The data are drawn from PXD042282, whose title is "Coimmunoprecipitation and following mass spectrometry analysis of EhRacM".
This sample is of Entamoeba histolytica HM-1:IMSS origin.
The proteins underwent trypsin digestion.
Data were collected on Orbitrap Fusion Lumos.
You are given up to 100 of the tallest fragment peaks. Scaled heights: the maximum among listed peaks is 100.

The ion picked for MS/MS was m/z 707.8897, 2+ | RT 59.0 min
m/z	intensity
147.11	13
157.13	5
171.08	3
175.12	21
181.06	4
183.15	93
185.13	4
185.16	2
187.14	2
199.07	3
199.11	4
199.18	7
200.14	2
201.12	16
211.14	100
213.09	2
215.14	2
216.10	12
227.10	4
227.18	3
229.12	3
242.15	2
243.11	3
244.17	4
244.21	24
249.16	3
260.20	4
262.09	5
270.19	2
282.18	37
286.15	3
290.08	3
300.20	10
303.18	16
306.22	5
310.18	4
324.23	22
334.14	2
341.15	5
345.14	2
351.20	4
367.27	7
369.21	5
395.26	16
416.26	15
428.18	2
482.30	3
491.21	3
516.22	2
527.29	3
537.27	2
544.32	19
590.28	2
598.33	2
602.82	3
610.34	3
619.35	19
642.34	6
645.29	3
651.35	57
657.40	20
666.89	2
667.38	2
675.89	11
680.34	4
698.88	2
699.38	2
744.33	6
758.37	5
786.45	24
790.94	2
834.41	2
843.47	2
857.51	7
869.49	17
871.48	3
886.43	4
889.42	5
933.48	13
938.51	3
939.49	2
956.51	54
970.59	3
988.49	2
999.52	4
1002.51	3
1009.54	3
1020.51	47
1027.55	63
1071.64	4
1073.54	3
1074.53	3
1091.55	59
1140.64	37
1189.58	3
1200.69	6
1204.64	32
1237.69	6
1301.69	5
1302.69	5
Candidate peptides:
1. LPLASM(+15.99)ELQIQR: almost certain, 99%
Mods: oxidation on M6; Chemical formula: C61H107N17O19S; Calculated monoisotopic mass: 1413.7650 Da; Share of listed intensity explained: 79%; Bond coverage: 11 of 11
Marked peaks:
mz,ion
157.13,int. LA-CO
175.12,y1
183.15,a2
185.13,int. LA
211.14,b2
242.15,int. LQ
282.18,int. PLA
286.15,y2-NH3
303.18,y2
306.22,b3-H2O
324.23,b3
367.27,a4
369.21,int. PLAS
395.26,b4
416.26,y3
482.30,b5
527.29,y4-NH3
537.27,y9-H2O(2+)
544.32,y4
602.82,y10(2+)
619.35,y11-CH4SO(2+)
642.34,y11-H2O(2+)
645.29,int. PLASM(+15.99)E
651.35,y11(2+)
657.40,y5
675.89,precursor-CH4SO(2+)
698.88,precursor-H2O(2+)
699.38,precursor-NH3(2+)
758.37,b7
786.45,y6
869.49,y7-CH4SO
933.48,y7
956.51,y8-CH4SO
999.52,b9
1002.51,y8-H2O
1020.51,y8
1027.55,y9-CH4SO
1073.54,y9-H2O
1074.53,y9-NH3
1091.55,y9
1140.64,y10-CH4SO
1204.64,y10
1237.69,y11-CH4SO
1301.69,y11
1302.69,y11 13C